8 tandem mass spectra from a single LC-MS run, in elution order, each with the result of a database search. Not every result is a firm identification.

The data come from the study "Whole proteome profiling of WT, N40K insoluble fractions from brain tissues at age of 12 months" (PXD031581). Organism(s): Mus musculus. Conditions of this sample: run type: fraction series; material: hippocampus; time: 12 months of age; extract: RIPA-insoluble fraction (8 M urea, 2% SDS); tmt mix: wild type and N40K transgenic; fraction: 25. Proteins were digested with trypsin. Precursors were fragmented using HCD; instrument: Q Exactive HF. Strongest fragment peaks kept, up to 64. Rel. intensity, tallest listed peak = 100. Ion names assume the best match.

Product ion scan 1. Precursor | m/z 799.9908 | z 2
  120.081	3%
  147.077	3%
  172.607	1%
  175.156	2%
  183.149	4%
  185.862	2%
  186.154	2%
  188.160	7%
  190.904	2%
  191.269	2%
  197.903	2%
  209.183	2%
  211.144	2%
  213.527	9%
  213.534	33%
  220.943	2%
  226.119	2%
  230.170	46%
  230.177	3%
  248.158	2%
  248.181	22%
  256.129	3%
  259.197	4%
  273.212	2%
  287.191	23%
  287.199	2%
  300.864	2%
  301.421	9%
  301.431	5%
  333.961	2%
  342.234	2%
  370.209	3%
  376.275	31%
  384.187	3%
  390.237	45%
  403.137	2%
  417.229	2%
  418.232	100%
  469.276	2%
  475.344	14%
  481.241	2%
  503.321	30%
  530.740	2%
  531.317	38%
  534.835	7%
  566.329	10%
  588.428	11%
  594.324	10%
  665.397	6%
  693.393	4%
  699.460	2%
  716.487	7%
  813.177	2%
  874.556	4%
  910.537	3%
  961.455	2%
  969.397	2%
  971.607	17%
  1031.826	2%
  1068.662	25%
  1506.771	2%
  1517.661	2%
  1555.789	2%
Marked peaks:
| m/z | ion |
|---|---|
| 183.149 | int(IP-28) |
| 211.144 | int(IP) |
| 230.170 | intact tag |
| 256.129 | int(PGT) |
| 259.197 | a1 |
| 287.191 | b1 |
| 376.275 | y1 |
| 384.187 | int(PGTQ) |
| 390.237 | a2 |
| 418.232 | b2 |
| 475.344 | y2 |
| 481.241 | int(PPGTQ) |
| 503.321 | a3 |
| 531.317 | b3 |
| 534.835 | y8^2 |
| 588.428 | y3 |
| 594.324 | int(PPGTQL) |
| 699.460 | y4-17 |
| 716.487 | y4 |
| 874.556 | y6 |
| 971.607 | y7 |
| 1068.662 | y8 |
Sequence: [TMT6plex]-GMIPPGTQLVK[TMT6plex]
Match confidence: 99%
Formula: C67[13C]8H129N15[15N]2O18S | Explained intensity: 72% | Bond coverage: 9 of 10 | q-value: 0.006 | Protein: E3 ubiquitin-protein ligase MYCBP2 (Mycbp2, Q7TPH6) | Order not fixed by the main ion series: G6-T7

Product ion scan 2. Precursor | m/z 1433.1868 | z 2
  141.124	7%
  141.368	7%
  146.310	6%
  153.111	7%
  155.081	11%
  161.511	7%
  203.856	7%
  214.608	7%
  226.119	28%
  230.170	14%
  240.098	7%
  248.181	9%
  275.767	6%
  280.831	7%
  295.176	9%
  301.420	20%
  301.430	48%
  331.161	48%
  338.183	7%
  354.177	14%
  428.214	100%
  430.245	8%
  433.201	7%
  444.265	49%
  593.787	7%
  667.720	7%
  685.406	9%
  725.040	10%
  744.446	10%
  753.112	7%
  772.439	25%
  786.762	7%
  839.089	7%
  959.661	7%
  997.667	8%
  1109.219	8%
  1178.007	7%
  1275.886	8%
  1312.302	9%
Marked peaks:
| m/z | ion |
|---|---|
| 226.119 | int(PGA) |
| 230.170 | intact tag |
| 331.161 | y4 |
| 354.177 | int(PQQ) |
| 428.214 | y5 |
| 444.265 | b2 |
| 685.406 | b5 |
| 744.446 | a6 |
| 772.439 | b6 |
Sequence: [TMT6plex]-VDLAGSPEQEASGLPDPQQQC[Carbamidomethyl]PPGAS at M+1
Match confidence: 60%

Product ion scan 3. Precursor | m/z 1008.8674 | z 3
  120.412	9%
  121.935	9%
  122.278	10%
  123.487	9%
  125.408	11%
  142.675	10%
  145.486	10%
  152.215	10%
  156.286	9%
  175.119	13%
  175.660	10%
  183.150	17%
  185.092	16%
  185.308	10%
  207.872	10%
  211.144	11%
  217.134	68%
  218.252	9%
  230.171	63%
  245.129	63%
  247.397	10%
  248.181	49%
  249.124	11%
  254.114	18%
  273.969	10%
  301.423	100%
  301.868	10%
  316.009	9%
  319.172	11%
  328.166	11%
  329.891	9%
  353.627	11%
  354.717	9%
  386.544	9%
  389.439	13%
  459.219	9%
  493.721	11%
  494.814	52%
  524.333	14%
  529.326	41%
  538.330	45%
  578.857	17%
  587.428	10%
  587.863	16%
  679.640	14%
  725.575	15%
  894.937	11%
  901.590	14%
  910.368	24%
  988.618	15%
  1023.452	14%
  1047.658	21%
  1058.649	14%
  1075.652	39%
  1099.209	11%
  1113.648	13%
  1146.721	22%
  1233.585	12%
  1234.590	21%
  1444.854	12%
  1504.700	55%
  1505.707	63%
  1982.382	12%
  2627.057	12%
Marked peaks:
| m/z | ion |
|---|---|
| 175.119 | y1 |
| 230.171 | intact tag |
| 319.172 | y3 |
| 494.814 | b6^2 |
| 529.326 | b7-18^2 |
| 538.330 | b7^2 |
| 578.857 | b8-18^2 |
| 587.428 | b1 |
| 587.863 | b8^2 |
| 901.590 | b5 |
| 910.368 | y8 |
| 988.618 | b6 |
| 1023.452 | y9 |
| 1047.658 | a7 |
| 1075.652 | b7 |
| 1233.585 | y11 |
| 1234.590 | y11 13C |
| 1504.700 | y14 |
| 1505.707 | y14 13C |
Sequence: [TMT6plex]-K[TMT6plex]GVSASSVPFTPSSPLLSC[Carbamidomethyl]SQEGSR at M+1
Match confidence: 90%
Formula: C124[13C]8H217N33[15N]2O43S | Explained intensity: 42% | Bond coverage: 11 of 24 | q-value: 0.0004 | Protein: ARF GTPase-activating protein GIT1 (Git1, Q68FF6) | Order not fixed by the main ion series: G2-A5, P9-T11, P12-S14, P15-L16, S18-E22, G23-S24

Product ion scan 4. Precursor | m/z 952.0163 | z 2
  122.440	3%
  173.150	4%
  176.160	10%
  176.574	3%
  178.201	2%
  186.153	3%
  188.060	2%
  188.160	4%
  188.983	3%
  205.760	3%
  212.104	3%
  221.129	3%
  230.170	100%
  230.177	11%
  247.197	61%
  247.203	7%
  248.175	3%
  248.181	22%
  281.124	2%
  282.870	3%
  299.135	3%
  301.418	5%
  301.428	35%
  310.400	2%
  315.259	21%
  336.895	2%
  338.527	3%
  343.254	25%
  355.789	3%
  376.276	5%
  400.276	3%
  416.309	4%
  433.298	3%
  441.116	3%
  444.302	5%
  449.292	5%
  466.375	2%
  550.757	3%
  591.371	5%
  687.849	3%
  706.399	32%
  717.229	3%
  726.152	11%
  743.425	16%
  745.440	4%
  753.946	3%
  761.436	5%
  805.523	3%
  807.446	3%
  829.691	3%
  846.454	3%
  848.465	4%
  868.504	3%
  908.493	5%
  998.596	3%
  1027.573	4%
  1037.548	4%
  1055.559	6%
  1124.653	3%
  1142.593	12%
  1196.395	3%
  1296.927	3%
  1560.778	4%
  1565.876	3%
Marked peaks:
| m/z | ion |
|---|---|
| 230.170 | intact tag |
| 315.259 | a1 |
| 343.254 | b1 |
| 376.276 | y1 |
| 416.309 | a2 |
| 433.298 | y2 |
| 444.302 | b2 |
| 591.371 | b3 |
| 706.399 | b4 |
| 743.425 | y5-18 |
| 761.436 | y5 |
| 807.446 | b5 |
| 848.465 | y6 |
| 908.493 | b6 |
| 1027.573 | a7 |
| 1037.548 | b7-18 |
| 1055.559 | b7 |
| 1142.593 | b8 |
| 1560.778 | y12 |
Sequence: [TMT6plex]-LTFDTTFSP[Oxidation]NTGK[TMT6plex]
Match confidence: 70%

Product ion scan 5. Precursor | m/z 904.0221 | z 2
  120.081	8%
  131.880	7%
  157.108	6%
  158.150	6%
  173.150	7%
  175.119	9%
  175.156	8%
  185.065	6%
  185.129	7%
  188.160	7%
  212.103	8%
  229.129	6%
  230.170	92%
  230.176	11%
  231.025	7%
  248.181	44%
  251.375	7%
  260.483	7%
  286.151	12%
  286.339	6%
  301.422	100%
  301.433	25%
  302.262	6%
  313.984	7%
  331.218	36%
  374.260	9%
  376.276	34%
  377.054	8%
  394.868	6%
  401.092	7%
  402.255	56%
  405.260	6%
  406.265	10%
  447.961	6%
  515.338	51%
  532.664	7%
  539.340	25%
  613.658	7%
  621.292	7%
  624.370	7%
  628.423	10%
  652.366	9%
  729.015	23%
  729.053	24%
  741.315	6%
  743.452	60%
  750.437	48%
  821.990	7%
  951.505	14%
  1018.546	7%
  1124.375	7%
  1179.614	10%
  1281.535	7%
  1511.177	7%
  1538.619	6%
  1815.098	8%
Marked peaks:
| m/z | ion |
|---|---|
| 230.170 | intact tag |
| 331.218 | b1 |
| 374.260 | a2 |
| 376.276 | y1 |
| 402.255 | b2 |
| 515.338 | b3 |
| 539.340 | y2 |
| 628.423 | b4 |
| 743.452 | b5 |
| 750.437 | y4 |
| 951.505 | y7 |
| 1179.614 | y9 |
Sequence: [TMT6plex]-TALLDLGGSPNYK[TMT6plex]
Match confidence: 99%
Formula: C76[13C]8H137N17[15N]2O24 | Explained intensity: 47% | Bond coverage: 9 of 12 | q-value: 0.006 | Protein: SH3 and multiple ankyrin repeat domains protein 1 (Shank1, D3YZU1) | Order not fixed by the main ion series: G7-S9, P10-N11

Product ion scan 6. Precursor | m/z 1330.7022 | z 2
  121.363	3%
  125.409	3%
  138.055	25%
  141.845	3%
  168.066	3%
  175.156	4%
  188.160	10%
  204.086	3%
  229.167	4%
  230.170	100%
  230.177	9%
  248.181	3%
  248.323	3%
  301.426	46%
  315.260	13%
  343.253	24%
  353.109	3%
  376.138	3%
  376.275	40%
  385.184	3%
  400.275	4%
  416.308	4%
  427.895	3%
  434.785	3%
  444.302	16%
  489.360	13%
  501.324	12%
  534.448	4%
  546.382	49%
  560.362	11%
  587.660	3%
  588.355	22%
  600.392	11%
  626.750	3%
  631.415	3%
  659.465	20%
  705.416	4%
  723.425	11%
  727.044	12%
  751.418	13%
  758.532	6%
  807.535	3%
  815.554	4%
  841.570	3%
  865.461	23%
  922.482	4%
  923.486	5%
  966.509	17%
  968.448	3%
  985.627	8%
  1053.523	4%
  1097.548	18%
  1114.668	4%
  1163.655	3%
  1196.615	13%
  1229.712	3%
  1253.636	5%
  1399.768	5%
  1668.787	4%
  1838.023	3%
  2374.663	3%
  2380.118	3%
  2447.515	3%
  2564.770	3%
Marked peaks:
| m/z | ion |
|---|---|
| 230.170 | intact tag |
| 315.260 | a1 |
| 343.253 | b1 |
| 376.275 | y1 |
| 385.184 | int(VGNN) |
| 416.308 | a2 |
| 444.302 | b2 |
| 489.360 | y2 |
| 501.324 | b3 |
| 546.382 | y3 |
| 560.362 | a4 |
| 588.355 | b4 |
| 659.465 | y4 |
| 723.425 | a5 |
| 751.418 | b5 |
| 758.532 | y5 |
| 841.570 | y6-64 |
| 865.461 | b6 |
| 966.509 | b7 |
| 985.627 | y8-64 |
| 1097.548 | b8 |
| 1114.668 | y9-64 |
| 1196.615 | b9 |
| 1253.636 | b10 |
| 1399.768 | y12-64 |
Sequence: [TMT6plex]-LTGSYNTMVGNNEGSM[Oxidation]VLGLK[TMT6plex] at M+1
Match confidence: 95%
Formula: C108[13C]8H193N27[15N]2O37S2 | Explained intensity: 67% | Bond coverage: 15 of 20 | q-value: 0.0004 | Protein: Sorting and assembly machinery component 50 homolog (Samm50, Q8BGH2) | Order not fixed by the main ion series: N11-M16

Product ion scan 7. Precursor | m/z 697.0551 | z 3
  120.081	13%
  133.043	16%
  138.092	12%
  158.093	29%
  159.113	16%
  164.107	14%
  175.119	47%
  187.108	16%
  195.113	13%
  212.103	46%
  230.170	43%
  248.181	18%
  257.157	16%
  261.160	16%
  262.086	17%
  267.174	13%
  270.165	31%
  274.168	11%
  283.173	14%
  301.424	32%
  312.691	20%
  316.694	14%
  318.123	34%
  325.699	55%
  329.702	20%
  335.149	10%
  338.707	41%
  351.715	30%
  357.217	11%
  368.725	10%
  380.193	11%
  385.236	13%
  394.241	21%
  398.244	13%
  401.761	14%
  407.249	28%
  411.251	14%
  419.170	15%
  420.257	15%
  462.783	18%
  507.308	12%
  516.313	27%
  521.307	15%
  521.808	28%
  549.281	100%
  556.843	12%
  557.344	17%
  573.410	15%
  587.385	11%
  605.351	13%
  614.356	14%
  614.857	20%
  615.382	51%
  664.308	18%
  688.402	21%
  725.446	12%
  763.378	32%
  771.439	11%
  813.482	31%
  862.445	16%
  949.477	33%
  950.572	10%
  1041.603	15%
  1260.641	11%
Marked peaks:
| m/z | ion |
|---|---|
| 120.081 | immonium F |
| 133.043 | immonium C(cam) |
| 158.093 | y1-17 |
| 175.119 | y1 |
| 230.170 | intact tag |
| 267.174 | b2^2 |
| 318.123 | y2-17 |
| 335.149 | y2 |
| 407.249 | b5-17^2 |
| 419.170 | y3-17 |
| 516.313 | b2-17 |
| 521.307 | b7^2 |
| 549.281 | y4 |
| 605.351 | b9-18^2 |
| 614.356 | b9^2 |
| 614.857 | b9^2 13C |
| 615.382 | b3-17 |
| 664.308 | y5 |
| 763.378 | y6 |
| 813.482 | b5-17 |
| 862.445 | y7 |
| 949.477 | y8 |
| 1041.603 | b7 |
Sequence: [TMT6plex]-FRVPTPNVSVVDLTC[Carbamidomethyl]R
Match confidence: 99%
Formula: C89[13C]4H154N25[15N]O26S | Explained intensity: 46% | Bond coverage: 9 of 15 | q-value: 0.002 | Order not fixed by the main ion series: F1-R2, V3-N7, L13-T14

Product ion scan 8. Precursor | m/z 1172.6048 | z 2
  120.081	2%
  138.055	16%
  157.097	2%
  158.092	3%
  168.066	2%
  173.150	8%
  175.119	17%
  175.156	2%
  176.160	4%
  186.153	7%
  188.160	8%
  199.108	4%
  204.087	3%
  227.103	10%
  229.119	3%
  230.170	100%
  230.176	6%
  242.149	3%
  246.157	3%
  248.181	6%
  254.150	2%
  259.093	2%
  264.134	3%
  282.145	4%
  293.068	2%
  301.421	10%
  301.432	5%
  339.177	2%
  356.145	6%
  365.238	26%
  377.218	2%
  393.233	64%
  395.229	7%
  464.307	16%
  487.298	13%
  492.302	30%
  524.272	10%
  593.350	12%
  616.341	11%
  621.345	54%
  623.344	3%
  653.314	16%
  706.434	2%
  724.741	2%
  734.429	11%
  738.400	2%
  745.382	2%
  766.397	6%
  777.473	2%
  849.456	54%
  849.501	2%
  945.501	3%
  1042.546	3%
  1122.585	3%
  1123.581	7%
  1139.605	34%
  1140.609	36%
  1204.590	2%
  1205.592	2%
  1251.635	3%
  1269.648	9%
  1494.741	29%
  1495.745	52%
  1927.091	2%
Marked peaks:
| m/z | ion |
|---|---|
| 158.092 | y1-17 |
| 175.119 | y1 |
| 199.108 | int(PE-28) |
| 227.103 | int(PE) |
| 229.119 | int(VE) |
| 230.170 | intact tag |
| 242.149 | int(LQ) |
| 246.157 | y2 |
| 259.093 | int(EE) |
| 264.134 | int(PPS-18) |
| 282.145 | int(PPS) |
| 356.145 | int(PEE) |
| 365.238 | a1 |
| 393.233 | b1 |
| 395.229 | int(PPSL) |
| 464.307 | a2 |
| 487.298 | y4 |
| 492.302 | b2 |
| 524.272 | int(PPSLE) |
| 593.350 | a3 |
| 616.341 | y5 |
| 621.345 | b3 |
| 653.314 | int(PPSLEE) |
| 706.434 | a4 |
| 734.429 | b4 |
| 745.382 | y6 |
| 849.456 | b5 |
| 945.501 | y8 |
| 1042.546 | y9 |
| 1122.585 | y10-17 |
| 1123.581 | y10-17 13C |
| 1139.605 | y10 |
| 1140.609 | y10 13C |
| 1204.590 | b8 |
| 1205.592 | b8 13C |
| 1494.741 | y13 |
| 1495.745 | y13 13C |
Sequence: [TMT6plex]-YVELDPEEPPSLEELQAR at M+1
Match confidence: 99%
Formula: C101[13C]4H164N23[15N]O36 | Explained intensity: 85% | Bond coverage: 13 of 17 | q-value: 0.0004 | Order not fixed by the main ion series: P6-E8, S11-L12, L15-Q16